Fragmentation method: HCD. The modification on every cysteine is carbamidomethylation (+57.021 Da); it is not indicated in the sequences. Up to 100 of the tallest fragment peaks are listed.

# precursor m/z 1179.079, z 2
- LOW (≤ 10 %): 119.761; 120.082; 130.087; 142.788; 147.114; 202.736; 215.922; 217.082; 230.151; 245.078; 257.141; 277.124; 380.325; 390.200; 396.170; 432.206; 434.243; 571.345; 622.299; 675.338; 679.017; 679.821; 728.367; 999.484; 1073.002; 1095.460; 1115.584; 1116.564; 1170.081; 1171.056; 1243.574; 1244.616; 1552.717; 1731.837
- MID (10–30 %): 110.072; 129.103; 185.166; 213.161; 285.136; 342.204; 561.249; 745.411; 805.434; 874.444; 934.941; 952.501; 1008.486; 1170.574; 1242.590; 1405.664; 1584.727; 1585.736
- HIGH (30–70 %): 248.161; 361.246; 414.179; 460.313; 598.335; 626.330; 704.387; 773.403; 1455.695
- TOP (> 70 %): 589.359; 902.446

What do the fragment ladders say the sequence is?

The precursor sits at m/z 1179.079 with charge 2+, so the neutral mass is 2356.143 Da.

Stepping through the y ions from the C-terminus, beginning from water plus a proton (19.018):
y1 147.114: +128.096 = K
y2 248.161: +101.047 = T
y3 361.246: +113.085 = L/I
y4 460.313: +99.067 = V
y5 589.359: +129.046 = E
y6 704.387: +115.028 = a mass that would fit D
y7 805.434: +101.047 = T
y8 952.501: +147.067 = F
y9 1115.584: +163.083 = Y
y10 1244.616: +129.032 = E
y12 1455.695: +211.079 = a mass that would fit N + P
y13 1584.727: +129.032 = E
From the last y ion to the whole peptide (MH+): 772.42 = a gap (residues unknown)

The b ions, taken from the N-terminus, build up from a proton (1.007):
b2 213.161: +212.154 = a mass that would fit L/I + V
b3 342.204: +129.043 = E
b5 626.330: +284.126 = a mass that would fit F + H
b6 773.403: +147.073 = F
b7 902.446: +129.043 = E
b8 999.484: +97.038 = P
b ion 1552.717: +553.233 = a gap (residues unknown)

Joining the ladders at b 999.484 and y 1244.616: 114.06 = N

Reading, N- to C-terminus: (212.154 Da)E(284.126 Da)FEPNEYFT(115.028 Da)EVLTK (unresolved stretches are given as masses). Each L may be isoleucine.

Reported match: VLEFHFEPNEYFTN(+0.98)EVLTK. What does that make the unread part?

212.154: VL, 212.152 by calculation
284.126: FH, 284.127 by calculation
115.028: N(+0.98), 115.027 by calculation
The peptide's calculated mass is 2356.126 Da.

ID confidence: near certain, 99%
Annotated peaks:
b7 902.446
y5 589.359
y2 248.161
b5 626.330
y12 1455.695
y6 704.387
b6 773.403
a5 598.335
y3 361.246
internal EFH 414.179
y4 460.313
internal FH 285.136
y15^2+ 934.941
y16^2+ 1008.486
b10 1242.590
y7 805.434
precursor-NH3^2+ 1170.574
a6 745.411
b3 342.204
y8 952.501
b11 1405.664
b2 213.161
y13 isotope 1585.736
y1-H2O 129.103
Imm-H 110.072
y13 1584.727
a2 185.166
internal EFHF 561.249
y17^2+ 1073.002
y1 147.114
y12^2+ 728.367
y14 1731.837
precursor-H2O^2+ 1170.081
internal FH-CO 257.141
internal FHF 432.206
y1-NH3 130.087
y9 1115.584
b12 1552.717
y5-H2O 571.345
internal EFH-H2O 396.170
b8 999.484
y10 1244.616
internal N(+0.98)E 245.078
Imm-F 120.082
y2-H2O 230.151
internal TN(+0.98) 217.082
y11^2+ 679.821